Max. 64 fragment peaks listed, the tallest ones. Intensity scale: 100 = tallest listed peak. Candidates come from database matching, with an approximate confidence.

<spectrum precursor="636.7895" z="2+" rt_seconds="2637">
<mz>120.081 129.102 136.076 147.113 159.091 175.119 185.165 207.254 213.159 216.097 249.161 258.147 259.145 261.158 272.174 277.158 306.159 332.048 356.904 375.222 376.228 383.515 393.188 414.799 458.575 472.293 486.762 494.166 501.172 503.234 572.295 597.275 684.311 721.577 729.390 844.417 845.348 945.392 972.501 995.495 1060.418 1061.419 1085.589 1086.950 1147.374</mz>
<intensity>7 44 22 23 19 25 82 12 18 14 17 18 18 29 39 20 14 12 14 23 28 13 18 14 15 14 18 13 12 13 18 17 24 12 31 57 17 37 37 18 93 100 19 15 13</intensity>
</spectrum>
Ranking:
1. LVDTC(+57.02)YQSMR [99%]
Molecular formula: C52H85N15O18S2
Calculated monoisotopic mass: 1271.5638 Da
Bond coverage: 6 of 9
Protein: 1-acyl-sn-glycerol-3-phosphate acyltransferase beta (Agpat2, Q8K3K7)
Protein positions: 244-253
Organism: Mus musculus
What each peak is:
136.076  imm(Y)
175.119  y1
185.165  a2
213.159  b2
306.159  y2
393.188  y3
503.234  y4-H2O
684.311  y5
945.392  y7
1060.418  y8
1061.419  y8 M+1

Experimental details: Species: Mus musculus. Sample conditions: strain: CD-1 IGS. Proteolysis: trypsin. Measured on Orbitrap Fusion.